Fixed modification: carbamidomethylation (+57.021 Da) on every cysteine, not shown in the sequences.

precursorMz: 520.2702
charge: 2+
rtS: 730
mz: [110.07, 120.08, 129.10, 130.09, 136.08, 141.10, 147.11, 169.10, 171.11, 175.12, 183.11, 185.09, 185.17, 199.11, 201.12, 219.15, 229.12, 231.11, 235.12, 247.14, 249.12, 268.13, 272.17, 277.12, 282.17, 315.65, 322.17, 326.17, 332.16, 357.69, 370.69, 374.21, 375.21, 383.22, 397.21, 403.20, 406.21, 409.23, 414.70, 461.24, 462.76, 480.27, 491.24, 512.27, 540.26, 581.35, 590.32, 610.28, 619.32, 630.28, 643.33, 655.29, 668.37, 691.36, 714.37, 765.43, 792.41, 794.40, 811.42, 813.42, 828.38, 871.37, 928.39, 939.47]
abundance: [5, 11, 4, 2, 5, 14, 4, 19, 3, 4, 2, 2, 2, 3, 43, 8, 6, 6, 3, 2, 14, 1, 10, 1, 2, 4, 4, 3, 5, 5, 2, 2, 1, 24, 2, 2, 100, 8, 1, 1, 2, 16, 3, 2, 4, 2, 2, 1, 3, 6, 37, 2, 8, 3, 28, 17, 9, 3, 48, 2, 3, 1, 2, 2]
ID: DLPAYAHPR
Confidence: 99%
Could also be: nothing close
Calculated monoisotopic mass: 1038.5247 Da | Error: +1.1 ppm | Matched intensity: 69% | Bonds covered: 8 of 8 | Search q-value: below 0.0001 | Measured neutral mass: 1038.526 Da | Residues whose order the peaks leave open: none
Peak labels: {"imm(H)": 110.07, "imm(Y)": 136.08, "int(PA-CO)": 141.10, "int(PA)": 169.10, "y_1": 175.12, "a_2": 201.12, "b_2": 229.12, "int(HP)": 235.12, "y_2": 272.17, "y_5++": 322.17, "b_3": 326.17, "int(PAY)": 332.16, "y_6++": 357.69, "b_4": 397.21, "int(PAYA)": 403.20, "y_7++": 406.21, "y_3": 409.23, "y_8++": 462.76, "y_4": 480.27, "int(PAYAH)": 540.26, "y_5": 643.33, "y_6": 714.37, "y_7-NH3": 794.40, "y_7": 811.42}

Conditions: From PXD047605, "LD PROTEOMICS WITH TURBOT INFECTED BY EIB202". Species of origin: Scophthalmus maximus. Liver homogenised in sucrose buffer, lipid droplets purified by ultracentrifugation and washing, proteins extracted; 4D label-free LC-MS/MS on Q Exactive HF. The sample: material: liver lipid droplets; time: 48 hours post-injection; treatment: PBS injection (control). The proteins had been digested by trypsin. Acquired on Q Exactive HF with HCD.